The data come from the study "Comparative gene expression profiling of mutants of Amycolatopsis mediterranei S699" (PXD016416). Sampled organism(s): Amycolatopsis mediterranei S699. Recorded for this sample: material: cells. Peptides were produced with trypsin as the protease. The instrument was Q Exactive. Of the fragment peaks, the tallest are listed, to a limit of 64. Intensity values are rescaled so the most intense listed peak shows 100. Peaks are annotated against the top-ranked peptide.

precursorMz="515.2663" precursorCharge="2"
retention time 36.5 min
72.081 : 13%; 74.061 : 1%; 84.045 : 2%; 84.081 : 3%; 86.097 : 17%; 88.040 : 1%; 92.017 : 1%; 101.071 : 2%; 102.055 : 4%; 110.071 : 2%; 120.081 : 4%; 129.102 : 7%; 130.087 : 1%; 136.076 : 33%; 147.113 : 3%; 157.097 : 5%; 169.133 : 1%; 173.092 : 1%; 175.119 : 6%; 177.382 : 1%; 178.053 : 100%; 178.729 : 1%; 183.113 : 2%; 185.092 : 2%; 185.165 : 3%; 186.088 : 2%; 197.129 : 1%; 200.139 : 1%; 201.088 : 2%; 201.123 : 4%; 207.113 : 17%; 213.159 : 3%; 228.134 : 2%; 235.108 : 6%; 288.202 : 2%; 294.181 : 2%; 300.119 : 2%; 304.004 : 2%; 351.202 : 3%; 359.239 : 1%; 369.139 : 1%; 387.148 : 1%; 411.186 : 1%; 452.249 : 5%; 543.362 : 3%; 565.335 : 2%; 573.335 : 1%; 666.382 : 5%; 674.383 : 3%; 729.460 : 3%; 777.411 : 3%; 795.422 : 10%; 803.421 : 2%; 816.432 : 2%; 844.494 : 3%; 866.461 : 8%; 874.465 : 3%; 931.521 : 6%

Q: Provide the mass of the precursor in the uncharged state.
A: That works out to 1028.518 Da: (m/z − 1.00728) × 2.

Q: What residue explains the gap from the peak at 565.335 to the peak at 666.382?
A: The match is threonine (T): gap 101.047, residue mass 101.048.

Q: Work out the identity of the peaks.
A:
m/z 147.11: y1+
m/z 294.18: y2+
m/z 351.20: y3+
m/z 452.25: y4+
m/z 565.34: y5+
m/z 666.38: y6+
m/z 795.42: y7+
m/z 866.46: y8+
m/z 235.11: b2+
m/z 129.10: y1-H2O+
m/z 130.09: y1-NH3+
m/z 777.41: y7-H2O+
m/z 207.11: a2+
m/z 74.06: immonium T
m/z 84.05: immonium E-H2O
m/z 84.08: immonium K-NH3
m/z 86.10: immonium L/I
m/z 102.06: immonium E
m/z 120.08: immonium F
m/z 136.08: immonium Y

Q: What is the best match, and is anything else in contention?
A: {"YAETLTGFK": "confident, 99%"}

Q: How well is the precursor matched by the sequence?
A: Compared with the calculated m/z (515.2662), the error amounts to +0.2 ppm.

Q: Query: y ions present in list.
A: y1, y2, y3, y4, y5, y6, y7 and y8.

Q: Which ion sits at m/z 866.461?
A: At m/z 866.461: y8+, corresponding to the last 8 residues (AETLTGFK), charge 1+.